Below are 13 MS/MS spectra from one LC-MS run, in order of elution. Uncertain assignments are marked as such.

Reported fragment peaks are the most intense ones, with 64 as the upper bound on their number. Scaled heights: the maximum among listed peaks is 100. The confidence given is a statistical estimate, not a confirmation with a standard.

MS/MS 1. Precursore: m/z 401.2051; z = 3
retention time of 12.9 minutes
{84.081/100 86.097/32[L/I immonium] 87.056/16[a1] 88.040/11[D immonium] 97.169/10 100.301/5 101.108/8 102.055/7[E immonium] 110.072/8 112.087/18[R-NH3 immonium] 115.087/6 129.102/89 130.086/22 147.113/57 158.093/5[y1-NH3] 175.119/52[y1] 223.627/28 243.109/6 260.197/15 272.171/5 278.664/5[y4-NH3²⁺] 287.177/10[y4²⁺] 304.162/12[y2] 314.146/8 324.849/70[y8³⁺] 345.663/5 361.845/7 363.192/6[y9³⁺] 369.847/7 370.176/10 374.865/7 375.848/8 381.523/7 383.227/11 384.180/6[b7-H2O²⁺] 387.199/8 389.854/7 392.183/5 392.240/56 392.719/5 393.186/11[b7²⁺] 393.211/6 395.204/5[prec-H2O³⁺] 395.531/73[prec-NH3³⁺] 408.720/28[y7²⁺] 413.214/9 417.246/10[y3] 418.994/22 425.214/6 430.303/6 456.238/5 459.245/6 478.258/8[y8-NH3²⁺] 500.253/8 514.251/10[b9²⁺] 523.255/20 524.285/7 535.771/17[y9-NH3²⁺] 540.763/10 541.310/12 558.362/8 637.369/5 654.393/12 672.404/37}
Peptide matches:
* NDRGGERIER - moderate, 75%
Likely co-fragmented peptide: KNQAVLK [z=2] - 147.11 y1; 260.20 y2; 430.30 y4; 541.31 b5; 558.36 y5; 654.39 b6; 672.40 y6

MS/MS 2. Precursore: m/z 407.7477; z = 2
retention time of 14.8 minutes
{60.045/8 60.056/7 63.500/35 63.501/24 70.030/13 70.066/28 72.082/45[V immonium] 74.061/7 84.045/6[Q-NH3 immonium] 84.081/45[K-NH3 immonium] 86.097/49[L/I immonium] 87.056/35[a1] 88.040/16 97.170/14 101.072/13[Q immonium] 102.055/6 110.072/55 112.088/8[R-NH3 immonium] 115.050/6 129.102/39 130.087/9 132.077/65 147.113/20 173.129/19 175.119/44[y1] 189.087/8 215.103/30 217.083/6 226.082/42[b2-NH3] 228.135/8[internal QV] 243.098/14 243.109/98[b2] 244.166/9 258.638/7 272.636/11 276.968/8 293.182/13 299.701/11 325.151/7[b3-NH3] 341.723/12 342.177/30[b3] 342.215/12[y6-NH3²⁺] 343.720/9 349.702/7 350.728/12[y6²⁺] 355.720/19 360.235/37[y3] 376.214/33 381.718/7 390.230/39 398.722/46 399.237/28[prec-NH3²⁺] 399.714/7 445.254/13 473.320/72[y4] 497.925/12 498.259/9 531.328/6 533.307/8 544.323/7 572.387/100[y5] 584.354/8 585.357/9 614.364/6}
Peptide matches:
* NQVLGKR - high, 85%
Error: -1.5 ppm
Intensity explained: 48%
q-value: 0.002

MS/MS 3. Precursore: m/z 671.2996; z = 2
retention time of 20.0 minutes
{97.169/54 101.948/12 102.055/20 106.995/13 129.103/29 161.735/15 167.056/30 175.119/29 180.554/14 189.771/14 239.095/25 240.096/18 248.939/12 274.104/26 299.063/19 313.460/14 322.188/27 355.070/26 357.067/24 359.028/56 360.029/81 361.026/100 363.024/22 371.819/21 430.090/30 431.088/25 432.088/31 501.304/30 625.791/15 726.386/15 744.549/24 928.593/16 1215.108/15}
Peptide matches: no confident match

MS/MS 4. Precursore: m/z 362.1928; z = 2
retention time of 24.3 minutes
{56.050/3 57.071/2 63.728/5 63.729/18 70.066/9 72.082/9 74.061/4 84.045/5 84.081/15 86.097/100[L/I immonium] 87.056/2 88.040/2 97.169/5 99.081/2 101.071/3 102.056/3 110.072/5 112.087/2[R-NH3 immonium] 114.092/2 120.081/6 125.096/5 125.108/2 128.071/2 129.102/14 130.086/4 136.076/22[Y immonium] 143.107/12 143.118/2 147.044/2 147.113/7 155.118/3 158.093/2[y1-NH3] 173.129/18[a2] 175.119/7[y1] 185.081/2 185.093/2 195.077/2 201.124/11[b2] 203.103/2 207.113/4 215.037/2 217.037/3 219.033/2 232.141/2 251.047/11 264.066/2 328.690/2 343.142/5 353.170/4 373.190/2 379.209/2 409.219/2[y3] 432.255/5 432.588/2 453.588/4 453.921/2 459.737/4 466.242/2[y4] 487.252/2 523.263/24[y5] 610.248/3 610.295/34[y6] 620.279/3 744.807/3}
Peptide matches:
* LSGGYAR - moderate, 80%

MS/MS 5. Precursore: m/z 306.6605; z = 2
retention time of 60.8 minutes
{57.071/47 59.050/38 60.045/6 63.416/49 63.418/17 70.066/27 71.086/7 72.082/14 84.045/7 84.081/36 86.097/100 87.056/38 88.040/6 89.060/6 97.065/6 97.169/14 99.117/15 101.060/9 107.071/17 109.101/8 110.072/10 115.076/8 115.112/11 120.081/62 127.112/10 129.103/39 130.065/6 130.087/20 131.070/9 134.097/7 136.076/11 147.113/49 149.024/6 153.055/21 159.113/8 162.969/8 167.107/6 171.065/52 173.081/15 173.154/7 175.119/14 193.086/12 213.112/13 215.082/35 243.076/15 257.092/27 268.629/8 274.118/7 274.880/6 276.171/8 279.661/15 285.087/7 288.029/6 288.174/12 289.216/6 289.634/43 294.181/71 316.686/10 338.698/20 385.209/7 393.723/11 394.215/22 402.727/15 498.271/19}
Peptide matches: no reliable match

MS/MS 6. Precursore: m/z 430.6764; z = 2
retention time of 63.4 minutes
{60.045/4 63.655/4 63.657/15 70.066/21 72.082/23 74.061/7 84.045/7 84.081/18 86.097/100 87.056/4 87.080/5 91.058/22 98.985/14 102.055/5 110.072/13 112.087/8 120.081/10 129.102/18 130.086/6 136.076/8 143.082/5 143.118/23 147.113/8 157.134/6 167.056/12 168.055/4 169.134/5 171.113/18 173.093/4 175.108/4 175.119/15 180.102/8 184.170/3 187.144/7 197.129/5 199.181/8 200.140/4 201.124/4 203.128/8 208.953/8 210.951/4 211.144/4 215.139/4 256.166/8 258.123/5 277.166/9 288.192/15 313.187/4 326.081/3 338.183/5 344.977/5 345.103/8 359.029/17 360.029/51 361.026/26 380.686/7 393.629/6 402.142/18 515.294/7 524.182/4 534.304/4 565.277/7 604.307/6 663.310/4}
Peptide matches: not identified

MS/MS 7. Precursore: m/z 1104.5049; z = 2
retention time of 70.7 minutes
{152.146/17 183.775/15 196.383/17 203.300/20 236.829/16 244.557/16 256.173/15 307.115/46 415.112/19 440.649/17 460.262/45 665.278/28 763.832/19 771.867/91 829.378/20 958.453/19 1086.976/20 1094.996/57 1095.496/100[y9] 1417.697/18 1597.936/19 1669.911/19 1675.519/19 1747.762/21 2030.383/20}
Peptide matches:
* REAEEAQLADDEM[+15.9949]LETVDK - low, 45%

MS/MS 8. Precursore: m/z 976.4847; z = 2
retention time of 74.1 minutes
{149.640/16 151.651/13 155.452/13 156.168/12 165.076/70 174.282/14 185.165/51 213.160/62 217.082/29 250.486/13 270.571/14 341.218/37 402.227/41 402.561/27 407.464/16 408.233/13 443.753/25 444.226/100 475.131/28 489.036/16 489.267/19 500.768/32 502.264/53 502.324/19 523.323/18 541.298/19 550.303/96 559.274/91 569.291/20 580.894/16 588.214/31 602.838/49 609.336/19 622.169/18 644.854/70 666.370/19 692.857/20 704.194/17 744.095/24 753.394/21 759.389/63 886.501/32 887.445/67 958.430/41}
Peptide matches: no peptide assigned

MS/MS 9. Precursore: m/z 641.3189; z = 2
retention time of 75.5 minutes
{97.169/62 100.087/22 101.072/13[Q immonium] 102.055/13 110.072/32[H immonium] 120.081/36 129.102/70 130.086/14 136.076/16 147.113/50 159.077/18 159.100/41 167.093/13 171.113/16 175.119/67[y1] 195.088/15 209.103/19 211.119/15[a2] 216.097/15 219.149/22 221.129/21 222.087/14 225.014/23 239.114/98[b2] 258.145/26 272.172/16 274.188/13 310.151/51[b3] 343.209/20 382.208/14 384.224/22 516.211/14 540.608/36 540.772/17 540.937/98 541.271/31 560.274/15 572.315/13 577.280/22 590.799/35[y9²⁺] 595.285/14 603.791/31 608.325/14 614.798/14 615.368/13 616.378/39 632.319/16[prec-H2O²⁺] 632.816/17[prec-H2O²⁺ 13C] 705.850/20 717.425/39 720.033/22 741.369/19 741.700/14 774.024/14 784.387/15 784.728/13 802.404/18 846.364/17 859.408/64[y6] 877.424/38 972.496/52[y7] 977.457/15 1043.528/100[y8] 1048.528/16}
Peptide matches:
* THAISC[+125.0477]LQQR - moderate, 70%

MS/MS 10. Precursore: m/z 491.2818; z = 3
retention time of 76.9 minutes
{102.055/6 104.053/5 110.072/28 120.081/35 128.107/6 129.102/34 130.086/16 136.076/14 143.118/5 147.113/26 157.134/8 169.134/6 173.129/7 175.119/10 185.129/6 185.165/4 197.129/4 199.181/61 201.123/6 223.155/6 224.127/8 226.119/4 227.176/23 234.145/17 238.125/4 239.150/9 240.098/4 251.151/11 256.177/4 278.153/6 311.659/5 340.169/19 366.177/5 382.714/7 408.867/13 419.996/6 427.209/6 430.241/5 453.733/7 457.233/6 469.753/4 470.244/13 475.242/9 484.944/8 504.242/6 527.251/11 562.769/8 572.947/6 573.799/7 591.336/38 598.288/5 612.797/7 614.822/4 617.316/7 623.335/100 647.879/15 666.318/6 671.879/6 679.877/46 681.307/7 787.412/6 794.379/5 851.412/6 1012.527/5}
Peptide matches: unknown

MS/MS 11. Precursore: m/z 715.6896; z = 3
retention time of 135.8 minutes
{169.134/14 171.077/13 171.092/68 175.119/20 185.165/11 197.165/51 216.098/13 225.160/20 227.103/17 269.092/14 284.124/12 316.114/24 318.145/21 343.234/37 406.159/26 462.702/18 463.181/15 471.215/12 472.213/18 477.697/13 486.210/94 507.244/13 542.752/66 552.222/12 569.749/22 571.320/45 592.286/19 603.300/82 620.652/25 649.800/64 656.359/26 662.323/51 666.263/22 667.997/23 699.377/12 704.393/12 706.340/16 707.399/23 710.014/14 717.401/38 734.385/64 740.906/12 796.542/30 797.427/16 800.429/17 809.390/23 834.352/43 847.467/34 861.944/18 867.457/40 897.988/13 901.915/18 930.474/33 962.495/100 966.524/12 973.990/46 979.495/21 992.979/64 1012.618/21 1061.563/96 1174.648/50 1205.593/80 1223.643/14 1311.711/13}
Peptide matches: unidentified

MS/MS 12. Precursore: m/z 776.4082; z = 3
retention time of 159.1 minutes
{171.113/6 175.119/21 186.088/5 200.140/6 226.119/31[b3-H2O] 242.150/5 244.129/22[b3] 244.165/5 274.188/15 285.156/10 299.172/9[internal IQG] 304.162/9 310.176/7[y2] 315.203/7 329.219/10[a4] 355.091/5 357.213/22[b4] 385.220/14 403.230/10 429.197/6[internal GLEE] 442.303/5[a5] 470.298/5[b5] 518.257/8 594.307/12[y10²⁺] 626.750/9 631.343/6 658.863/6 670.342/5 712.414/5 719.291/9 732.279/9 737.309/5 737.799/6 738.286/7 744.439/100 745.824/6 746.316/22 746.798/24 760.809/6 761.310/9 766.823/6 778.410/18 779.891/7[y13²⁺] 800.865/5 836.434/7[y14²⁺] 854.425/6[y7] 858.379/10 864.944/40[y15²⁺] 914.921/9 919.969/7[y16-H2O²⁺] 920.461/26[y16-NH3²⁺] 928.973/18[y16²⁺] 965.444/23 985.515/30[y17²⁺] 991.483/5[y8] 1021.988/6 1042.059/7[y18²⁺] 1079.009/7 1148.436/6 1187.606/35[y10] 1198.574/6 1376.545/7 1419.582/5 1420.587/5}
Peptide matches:
* GSVIIQGLEEIPVHSKDDVYK picked at isotope +1 - high, 90%
Intensity explained: 40%

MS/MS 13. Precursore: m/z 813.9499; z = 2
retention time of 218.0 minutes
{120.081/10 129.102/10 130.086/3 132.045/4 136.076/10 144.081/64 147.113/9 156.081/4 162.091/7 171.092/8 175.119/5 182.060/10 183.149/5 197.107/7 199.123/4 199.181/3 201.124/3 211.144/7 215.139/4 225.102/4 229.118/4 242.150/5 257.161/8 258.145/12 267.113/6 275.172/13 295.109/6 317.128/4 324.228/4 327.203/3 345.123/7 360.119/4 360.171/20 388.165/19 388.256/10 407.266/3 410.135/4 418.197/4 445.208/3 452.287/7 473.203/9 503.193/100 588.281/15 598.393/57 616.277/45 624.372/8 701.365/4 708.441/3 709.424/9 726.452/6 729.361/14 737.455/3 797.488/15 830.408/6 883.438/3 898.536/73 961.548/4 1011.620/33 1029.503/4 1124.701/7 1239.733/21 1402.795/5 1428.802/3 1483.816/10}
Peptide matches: none found

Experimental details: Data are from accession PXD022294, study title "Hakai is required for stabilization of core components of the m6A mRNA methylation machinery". Material from Drosophila melanogaster was analysed. The sample: strain: S2R+; material: cells; genotype: control knockdown (lacZ dsRNA). The sample was digested using trypsin. Acquired on Q Exactive Plus with HCD.